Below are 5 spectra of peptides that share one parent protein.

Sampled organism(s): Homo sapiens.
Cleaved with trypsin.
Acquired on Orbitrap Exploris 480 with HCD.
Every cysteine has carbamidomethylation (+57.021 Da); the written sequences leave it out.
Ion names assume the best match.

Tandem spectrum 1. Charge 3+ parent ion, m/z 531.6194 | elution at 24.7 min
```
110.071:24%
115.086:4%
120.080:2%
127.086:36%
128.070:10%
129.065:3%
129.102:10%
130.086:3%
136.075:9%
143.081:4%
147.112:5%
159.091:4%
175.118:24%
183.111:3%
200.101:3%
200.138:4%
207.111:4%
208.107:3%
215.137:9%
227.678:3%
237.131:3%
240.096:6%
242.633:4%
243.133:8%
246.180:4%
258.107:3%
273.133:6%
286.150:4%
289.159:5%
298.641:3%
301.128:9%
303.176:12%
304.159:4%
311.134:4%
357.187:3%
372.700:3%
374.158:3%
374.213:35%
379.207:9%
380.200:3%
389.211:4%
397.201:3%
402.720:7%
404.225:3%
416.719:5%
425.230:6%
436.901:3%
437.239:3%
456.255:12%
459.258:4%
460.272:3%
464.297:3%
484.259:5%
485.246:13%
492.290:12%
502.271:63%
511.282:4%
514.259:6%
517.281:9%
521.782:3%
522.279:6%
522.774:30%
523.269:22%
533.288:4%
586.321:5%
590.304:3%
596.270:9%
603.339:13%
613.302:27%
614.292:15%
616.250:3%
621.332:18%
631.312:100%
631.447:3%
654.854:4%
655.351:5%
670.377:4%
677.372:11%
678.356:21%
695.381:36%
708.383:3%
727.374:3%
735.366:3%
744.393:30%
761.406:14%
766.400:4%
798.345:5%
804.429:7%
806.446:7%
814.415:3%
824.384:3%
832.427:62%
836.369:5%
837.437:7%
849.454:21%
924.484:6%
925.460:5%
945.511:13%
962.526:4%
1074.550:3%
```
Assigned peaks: y1+ +R 175.118, y2+ +Q 303.176, y3+ +A 374.213, y4+ +Q 502.271, y5+ +E 631.312, y6+ +I 744.393, y6++ 372.700, y13++ 761.406, b2+ +AA 143.081, b4+ +VH 379.207, b5+ +L 492.290, b6+ +E 621.332, b7+ +G 678.356, b8+ +K[Carbamyl] 849.454, b8++ 425.230, y2-NH3+ 286.150, y3-NH3+ 357.187, y4-H2O+ 484.259, y4-NH3+ 485.246, y5-H2O+ 613.302, y5-NH3+ 614.292, y6-NH3+ 727.374, b8-NH3+ 832.427, b8-NH3++ 416.719, b9-NH3+ 945.511, b10-NH3+ 1074.550, a2+ 115.086, a5+ 464.297, internal-QA 200.101, internal-LE-CO 215.137, internal-VH 237.131, internal-EQ-H2O 240.096, internal-LE 243.133, internal-EQ 258.107, immonium H 110.071
Candidate: AAVHLEGK[Carbamyl]IEQAQR
Confidence: highly likely

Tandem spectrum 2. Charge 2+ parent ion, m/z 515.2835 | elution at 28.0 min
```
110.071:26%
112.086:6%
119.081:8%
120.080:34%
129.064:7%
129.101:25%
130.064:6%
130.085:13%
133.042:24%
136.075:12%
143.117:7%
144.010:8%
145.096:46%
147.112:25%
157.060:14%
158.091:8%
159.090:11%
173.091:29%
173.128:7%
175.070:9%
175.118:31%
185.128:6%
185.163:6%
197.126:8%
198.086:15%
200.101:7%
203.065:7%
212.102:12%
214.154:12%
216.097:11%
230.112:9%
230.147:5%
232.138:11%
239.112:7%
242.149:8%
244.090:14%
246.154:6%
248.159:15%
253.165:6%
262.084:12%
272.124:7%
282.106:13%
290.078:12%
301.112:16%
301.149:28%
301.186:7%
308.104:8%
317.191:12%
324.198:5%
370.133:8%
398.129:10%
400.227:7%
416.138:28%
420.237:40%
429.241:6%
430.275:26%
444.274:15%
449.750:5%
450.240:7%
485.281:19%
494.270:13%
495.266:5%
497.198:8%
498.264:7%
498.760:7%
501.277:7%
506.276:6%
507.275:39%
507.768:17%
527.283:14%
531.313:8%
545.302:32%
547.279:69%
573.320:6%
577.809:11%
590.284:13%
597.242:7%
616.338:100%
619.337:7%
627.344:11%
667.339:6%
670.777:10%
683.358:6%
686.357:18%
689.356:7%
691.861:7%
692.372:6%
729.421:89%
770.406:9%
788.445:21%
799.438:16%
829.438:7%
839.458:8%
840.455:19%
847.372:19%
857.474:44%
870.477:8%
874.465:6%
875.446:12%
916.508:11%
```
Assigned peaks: y1+ +R 175.118, y2+ +A 246.154, y3+ +A 317.191, y4+ +L 430.275, y5+ +D 545.302, y6+ +A 616.338, y7+ +L 729.421, y8+ +Q 857.474, y8++ 429.241, b2+ +TA 173.091, b3+ +Q 301.149, y1-NH3+ 158.091, y8-NH3+ 840.455, y8-H2O++ 420.237, a2+ 145.096, p-H2O++ 506.276, immonium R-NH3 112.086
Candidate: TAQLADLAAR
Confidence: almost certain

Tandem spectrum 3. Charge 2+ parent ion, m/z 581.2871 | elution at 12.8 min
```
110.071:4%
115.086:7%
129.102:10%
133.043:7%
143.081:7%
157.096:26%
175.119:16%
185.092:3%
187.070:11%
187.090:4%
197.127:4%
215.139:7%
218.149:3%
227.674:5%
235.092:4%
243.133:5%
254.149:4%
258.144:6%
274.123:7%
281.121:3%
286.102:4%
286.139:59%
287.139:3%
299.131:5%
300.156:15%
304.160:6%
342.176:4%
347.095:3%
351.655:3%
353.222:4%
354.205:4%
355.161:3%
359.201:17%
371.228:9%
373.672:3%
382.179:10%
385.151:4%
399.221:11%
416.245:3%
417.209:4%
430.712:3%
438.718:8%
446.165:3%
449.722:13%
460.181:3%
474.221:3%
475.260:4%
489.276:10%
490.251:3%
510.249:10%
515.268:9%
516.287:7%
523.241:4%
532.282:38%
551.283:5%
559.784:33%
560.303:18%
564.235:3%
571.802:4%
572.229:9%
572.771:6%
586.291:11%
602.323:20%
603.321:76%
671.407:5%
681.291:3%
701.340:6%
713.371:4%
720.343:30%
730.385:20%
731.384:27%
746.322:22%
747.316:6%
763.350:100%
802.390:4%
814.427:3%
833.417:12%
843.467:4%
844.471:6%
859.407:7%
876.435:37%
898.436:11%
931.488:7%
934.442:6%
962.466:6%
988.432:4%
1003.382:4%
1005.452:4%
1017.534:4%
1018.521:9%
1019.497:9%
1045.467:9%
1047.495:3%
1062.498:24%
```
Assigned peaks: y1+ +R 175.119, y2+ +E 304.160, y3+ +K[Carbamyl] 475.260, y4+ +G 532.282, y5+ +A 603.321, y6+ +C 763.350, y6++ 382.179, y7+ +L 876.435, y7++ 438.718, y9+ +GE 1062.498, b2+ +VG 157.096, b3+ +E 286.139, b4+ +L 399.221, y2-NH3+ 287.139, y5-NH3+ 586.291, y6-NH3+ 746.322, y7-NH3+ 859.407, y9-NH3+ 1045.467, y9-NH3++ 523.241, a2+ 129.102, a3+ 258.144, a4+ 371.228, p-NH3++ 572.771, internal-GE 187.070, internal-EL-CO 215.139, internal-EL 243.133, internal-LC 274.123, internal-GEL 300.156, immonium C(cam) 133.043
Candidate: VGELCAGK[Carbamyl]ER
Confidence: highly likely

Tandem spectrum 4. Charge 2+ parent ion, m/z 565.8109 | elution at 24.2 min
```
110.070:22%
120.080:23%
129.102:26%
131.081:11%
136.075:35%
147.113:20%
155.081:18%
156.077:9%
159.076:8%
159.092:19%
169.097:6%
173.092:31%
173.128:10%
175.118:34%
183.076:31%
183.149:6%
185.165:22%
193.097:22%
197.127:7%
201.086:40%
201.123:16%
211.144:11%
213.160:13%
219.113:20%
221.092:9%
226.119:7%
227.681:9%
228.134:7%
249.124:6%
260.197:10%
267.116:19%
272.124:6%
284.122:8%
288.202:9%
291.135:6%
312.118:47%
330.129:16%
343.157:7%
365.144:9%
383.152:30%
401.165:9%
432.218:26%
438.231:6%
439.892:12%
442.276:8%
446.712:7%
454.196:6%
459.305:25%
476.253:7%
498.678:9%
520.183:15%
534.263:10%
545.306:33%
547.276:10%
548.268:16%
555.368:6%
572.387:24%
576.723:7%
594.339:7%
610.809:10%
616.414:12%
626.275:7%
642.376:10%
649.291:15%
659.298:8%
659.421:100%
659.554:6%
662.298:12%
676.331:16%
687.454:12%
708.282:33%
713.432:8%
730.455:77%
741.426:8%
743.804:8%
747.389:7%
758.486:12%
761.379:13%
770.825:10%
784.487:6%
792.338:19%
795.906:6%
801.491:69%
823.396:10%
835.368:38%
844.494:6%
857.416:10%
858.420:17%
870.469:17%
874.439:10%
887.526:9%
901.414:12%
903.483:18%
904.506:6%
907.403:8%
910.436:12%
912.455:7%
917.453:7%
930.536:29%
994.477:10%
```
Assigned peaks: y1+ +R 175.118, y2+ +I 288.202, y3+ +K[Carbamyl] 459.305, y4+ +I 572.387, y5+ +S 659.421, y6+ +A 730.455, y7+ +A 801.491, y8+ +E 930.536, b2+ +EA 201.086, b3+ +E 330.129, b4+ +A 401.165, y3-NH3+ 442.276, y6-NH3+ 713.432, b2-H2O+ 183.076, b3-H2O+ 312.118, b4-H2O+ 383.152, b5-H2O+ 454.196, a2+ 173.092, internal-AEA 272.124
Candidate: EAEAASIK[Carbamyl]IR
Confidence: highly likely

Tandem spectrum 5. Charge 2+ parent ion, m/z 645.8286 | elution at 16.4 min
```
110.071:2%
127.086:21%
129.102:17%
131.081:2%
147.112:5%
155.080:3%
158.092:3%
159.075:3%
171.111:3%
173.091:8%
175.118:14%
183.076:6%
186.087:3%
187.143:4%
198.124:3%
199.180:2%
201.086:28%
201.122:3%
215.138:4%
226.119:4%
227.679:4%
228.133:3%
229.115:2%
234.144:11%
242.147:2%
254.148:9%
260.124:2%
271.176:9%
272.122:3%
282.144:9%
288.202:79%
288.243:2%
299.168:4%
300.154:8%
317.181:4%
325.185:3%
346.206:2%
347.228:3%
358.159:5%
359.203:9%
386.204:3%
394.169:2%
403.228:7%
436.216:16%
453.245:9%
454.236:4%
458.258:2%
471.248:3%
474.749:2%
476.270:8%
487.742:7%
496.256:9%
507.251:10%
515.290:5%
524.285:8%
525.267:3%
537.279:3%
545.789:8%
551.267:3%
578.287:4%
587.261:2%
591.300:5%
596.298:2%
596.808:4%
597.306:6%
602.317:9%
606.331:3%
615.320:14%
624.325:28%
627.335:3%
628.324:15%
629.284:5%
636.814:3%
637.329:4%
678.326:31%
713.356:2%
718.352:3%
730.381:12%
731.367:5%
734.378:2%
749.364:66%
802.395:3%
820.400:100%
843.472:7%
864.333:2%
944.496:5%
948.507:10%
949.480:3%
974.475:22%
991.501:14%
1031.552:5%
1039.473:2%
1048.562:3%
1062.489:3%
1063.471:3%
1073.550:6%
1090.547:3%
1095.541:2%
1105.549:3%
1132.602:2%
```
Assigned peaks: y1+ +K 147.112, y2+ +S 234.144, y3+ +L 347.228, y4+ +E 476.270, y5+ +D 591.300, y6+ +S 678.326, y7+ +A 749.364, y8+ +A 820.400, y9+ +K[Carbamyl] 991.501, y9++ 496.256, y10++ +V 545.789, b2+ +EA 201.086, b3+ +V 300.154, y1-H2O+ 129.102, y4-H2O+ 458.258, y8-H2O+ 802.395, y9-NH3+ 974.475, y9-NH3++ 487.742, y10-NH3+ 1073.550, y10-NH3++ 537.279, b2-H2O+ 183.076, b3-H2O+ 282.144, b4-H2O+ 453.245, b5-H2O+ 524.285, b5-NH3+ 525.267, b6-NH3+ 596.298, a2+ 173.091, internal-AS-CO 131.081, internal-AS 159.075, internal-AV 171.111, internal-LS 201.122, internal-VK[Carbamyl] 271.176, internal-DEL 358.159
Candidate: EAVK[Carbamyl]AASDELSK
Confidence: highly likely

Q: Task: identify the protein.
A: Vinculin (VCL, P18206).

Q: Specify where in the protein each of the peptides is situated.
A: VGELCAGKER (309-318), AAVHLEGKIEQAQR (489-502), TAQLADLAAR (552-561), EAVKAASDELSK (781-792), EAEAASIKIR (1108-1117).

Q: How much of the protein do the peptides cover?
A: The peptides include 56 of the 1134 residues of the protein (5%).